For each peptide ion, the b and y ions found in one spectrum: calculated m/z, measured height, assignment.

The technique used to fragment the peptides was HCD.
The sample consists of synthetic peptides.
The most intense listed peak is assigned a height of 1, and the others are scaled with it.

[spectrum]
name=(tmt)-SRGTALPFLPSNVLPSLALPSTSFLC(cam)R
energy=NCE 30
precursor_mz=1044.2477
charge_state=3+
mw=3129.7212
# m/z|Intensität|Zuordnung
175.119|0.03|y1
335.150|0.02|y2
408.250|0.04|b6(2+)
448.234|0.01|y3
456.777|0.05|b7(2+)
473.303|0.02|b2
484.237|0.05|y8(2+)
530.311|0.17|b8(2+)
540.779|0.02|y9(2+)
586.853|0.42|b9(2+)
595.302|0.01|y4
631.372|0.01|b4
635.379|0.05|b10(2+)
678.896|0.08|b11(2+)
682.334|0.03|y5
702.410|0.02|b5
724.882|0.09|y13(2+)
735.917|0.64|b12(2+)
781.424|0.04|y14(2+)
783.382|0.03|y6
785.451|0.92|b13(2+)
815.494|0.22|b6
841.993|0.86|b14(2+)
870.414|0.05|y7
890.520|0.02|b15(2+)
934.036|0.08|b16(2+)
967.467|1.00|y8
980.022|0.01|y18(2+)
990.578|0.07|b17(2+)
1026.096|0.14|b18(2+)
1036.564|0.02|y19(2+)
1059.615|0.12|b8
1080.551|0.22|y9
1151.588|0.28|y10
1172.699|0.49|b9
1174.681|0.15|b21(2+)
1264.672|0.05|y11
1351.704|0.07|y12
1356.784|0.02|b11
1448.757|0.92|y13
1470.827|0.03|b12
1561.841|0.11|y14
1569.895|0.05|b13
1660.909|0.02|y15
1682.979|0.13|b14
1959.037|0.02|y18

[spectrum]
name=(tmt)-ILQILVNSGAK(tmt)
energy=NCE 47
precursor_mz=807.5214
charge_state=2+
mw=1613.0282
# m/z|Intensität|Zuordnung
343.254|0.94|b1
376.276|0.32|y1
447.313|0.10|y2
456.338|0.61|b2
504.334|0.14|y3
584.397|1.00|b3
591.366|0.17|y4
697.481|0.30|b4
705.409|0.18|y5
804.478|0.10|y6
810.565|0.18|b5
909.633|0.04|b6
917.562|0.07|y7
1030.646|0.02|y8
1158.704|0.01|y9

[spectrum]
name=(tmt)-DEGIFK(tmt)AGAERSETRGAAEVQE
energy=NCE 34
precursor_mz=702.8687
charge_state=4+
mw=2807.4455
# m/z|Intensität|Zuordnung
148.060|0.60|y1
276.119|0.40|y2
345.197|0.60|b1
474.240|0.40|b2
544.975|0.40|b11(3+)
574.839|0.40|b6(2+)
610.358|0.20|b7(2+)
617.000|0.60|b13(3+)
638.869|0.40|b8(2+)
644.345|0.20|b4
674.387|0.20|b9(2+)
738.909|0.40|b10(2+)
760.071|0.20|y19(3+)
779.078|0.20|y20(3+)
812.096|1.00|b19(3+)
822.093|0.40|y21(3+)
845.119|0.20|b20(3+)

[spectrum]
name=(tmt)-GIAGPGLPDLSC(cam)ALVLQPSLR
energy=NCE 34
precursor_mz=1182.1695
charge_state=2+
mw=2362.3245
# m/z|Intensität|Zuordnung
175.119|0.13|y1
287.192|0.25|b1
288.203|0.03|y2
400.276|0.57|b2
471.313|0.64|b3
472.288|0.50|y4
528.334|0.55|b4
600.346|0.16|y5
625.387|0.02|b5
682.409|0.38|b6
713.430|0.21|y6
784.927|0.04|y14(2+)
795.493|1.00|b7
812.499|0.15|y7
918.506|0.07|y17(2+)
925.583|0.08|y8
947.017|0.02|y18(2+)
982.535|0.02|y19(2+)
996.620|0.06|y9
1007.572|0.39|b9
1120.656|0.07|b10
1156.651|0.06|y10
1207.688|0.05|b11
1243.683|0.13|y11
1356.767|0.42|y12
1367.719|0.02|b12
1438.756|0.05|b13
1471.794|0.03|y13
1551.840|0.07|b14
1568.846|0.65|y14
1650.909|0.06|b15
1681.931|0.02|y15
1738.952|0.04|y16
1763.993|0.04|b16
1836.005|0.07|y17
1892.051|0.04|b17
1893.026|0.09|y18
1964.063|0.06|y19

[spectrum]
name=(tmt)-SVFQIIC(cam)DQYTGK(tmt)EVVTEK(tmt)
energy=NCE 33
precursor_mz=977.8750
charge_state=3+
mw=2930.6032
# m/z|Intensität|Zuordnung
317.202|0.40|b1
376.276|0.67|y1
416.271|0.60|b2
505.318|0.13|y2
563.339|0.53|b3
606.366|0.53|y3
645.905|0.07|y7(2+)
674.416|0.33|y8(2+)
691.398|1.00|b4
705.434|0.47|y4
724.940|0.27|y9(2+)
804.503|1.00|y5
806.472|0.27|y10(2+)
870.501|0.80|y11(2+)
917.566|0.40|b6
928.014|0.27|y12(2+)
933.545|0.40|y6
1000.040|0.20|b13(2+)
1008.030|0.40|y13(2+)
1064.572|0.93|y14(2+)
1077.596|0.13|b7
1114.095|0.27|b15(2+)
1121.114|0.33|y15(2+)
1163.630|0.27|b16(2+)
1185.143|0.20|y16(2+)
1192.623|0.73|b8
1258.677|0.33|y17(2+)
1308.211|0.20|y18(2+)
1320.682|0.13|b9
1347.825|0.20|y8
1448.872|0.13|y9

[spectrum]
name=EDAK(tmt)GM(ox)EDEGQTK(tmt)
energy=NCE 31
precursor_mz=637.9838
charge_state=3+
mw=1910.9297
# m/z|Intensität|Zuordnung
239.165|0.03|y2(2+)
245.077|0.13|b2
376.276|0.42|y1
439.218|0.15|b6(2+)
477.323|1.00|y2
503.739|0.07|b7(2+)
561.253|0.16|b8(2+)
605.382|0.25|y3
620.290|0.11|y9(2+)
625.774|0.09|b9(2+)
662.403|0.73|y4
673.372|0.16|b4
718.314|0.05|b11(2+)
730.393|0.10|b5
791.446|0.34|y5
798.919|0.04|y10(2+)
877.429|0.07|b6
906.473|0.20|y6
1035.516|0.11|y7
1121.498|0.07|b8

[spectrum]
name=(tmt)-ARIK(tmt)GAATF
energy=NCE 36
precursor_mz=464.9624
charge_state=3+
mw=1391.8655
# m/z|Intensität|Zuordnung
166.086|1.00|y1
229.158|0.14|b2(2+)
267.134|0.47|y2
301.207|0.08|b1
457.308|0.06|b2
492.840|0.10|b5(2+)
528.358|0.43|b6(2+)
546.840|0.18|y8(2+)
563.877|0.27|b7(2+)
570.393|0.08|b3
614.401|0.16|b8(2+)
823.488|0.10|y6
936.572|0.08|y7

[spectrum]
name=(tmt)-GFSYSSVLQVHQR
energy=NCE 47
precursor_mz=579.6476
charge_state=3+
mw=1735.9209
# m/z|Intensität|Zuordnung
175.119|1.00|y1
220.622|0.07|y3(2+)
287.192|0.26|b1
303.178|0.19|y2
434.260|0.30|b2
440.236|0.21|y3
521.292|0.80|b3
539.305|0.20|y4
667.363|0.21|y5
684.355|0.13|b4
771.387|0.22|b5
780.448|0.18|y6
858.419|0.16|b6

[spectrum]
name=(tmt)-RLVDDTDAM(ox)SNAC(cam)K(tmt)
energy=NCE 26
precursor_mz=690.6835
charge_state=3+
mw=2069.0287
# m/z|Intensität|Zuordnung
357.229|0.36|b4(2+)
376.276|0.20|y1
404.713|0.04|y5(2+)
414.742|0.76|b5(2+)
465.266|0.04|b6(2+)
478.231|0.08|y6(2+)
522.780|1.00|b7(2+)
536.306|0.52|y2
558.298|0.24|b8(2+)
607.344|0.36|y3
631.816|0.48|b9(2+)
675.332|0.24|b10(2+)
721.386|0.24|y4
732.354|0.40|b11(2+)
767.872|0.36|b12(2+)
808.418|0.32|y5
847.887|0.08|b13(2+)
955.454|0.04|y6
1026.491|0.28|y7
1044.552|0.08|b7
1115.589|0.08|b8
1242.566|0.16|y9
1357.593|0.08|y10

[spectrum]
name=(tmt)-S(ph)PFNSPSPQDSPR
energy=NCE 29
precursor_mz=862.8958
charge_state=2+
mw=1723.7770
# m/z|Intensität|Zuordnung
175.119|0.08|y1
272.172|0.14|y2
359.204|0.89|y3
397.169|1.00|b1
474.231|0.05|y4
641.290|0.05|b3
664.815|0.03|y12(2+)
699.342|0.15|y6
755.333|0.14|b4
786.374|0.04|y7
842.365|0.06|b5
883.427|0.33|y8
970.459|0.20|y9
1026.449|0.03|b7
1084.502|0.09|y10
1231.570|0.02|y11
1251.561|0.02|b9
1328.623|0.64|y12
1366.588|0.10|b10

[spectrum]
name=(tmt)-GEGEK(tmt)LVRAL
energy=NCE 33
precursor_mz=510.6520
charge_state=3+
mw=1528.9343
# m/z|Intensität|Zuordnung
132.102|0.12|y1
203.139|0.21|y2
287.192|0.04|b1
359.240|0.04|y3
416.234|0.17|b2
458.309|0.08|y4
464.829|0.42|y6(2+)
480.282|0.92|b5(2+)
536.824|1.00|b6(2+)
557.861|0.42|y8(2+)
571.393|0.04|y5
586.358|0.63|b7(2+)
602.298|0.17|b4
622.382|0.04|y9(2+)

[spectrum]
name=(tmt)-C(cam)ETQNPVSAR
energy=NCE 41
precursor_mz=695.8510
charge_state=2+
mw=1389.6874
# m/z|Intensität|Zuordnung
175.119|0.66|y1
246.156|0.10|y2
333.188|0.14|y3
390.201|0.27|b1
519.243|0.32|b2
529.309|0.31|y5
620.291|0.25|b3
643.352|0.11|y6
748.350|0.55|b4
771.411|0.09|y7
862.393|1.00|b5
872.458|0.30|y8
959.445|0.05|b6
1001.501|0.17|y9
1058.514|0.08|b7
1145.546|0.05|b8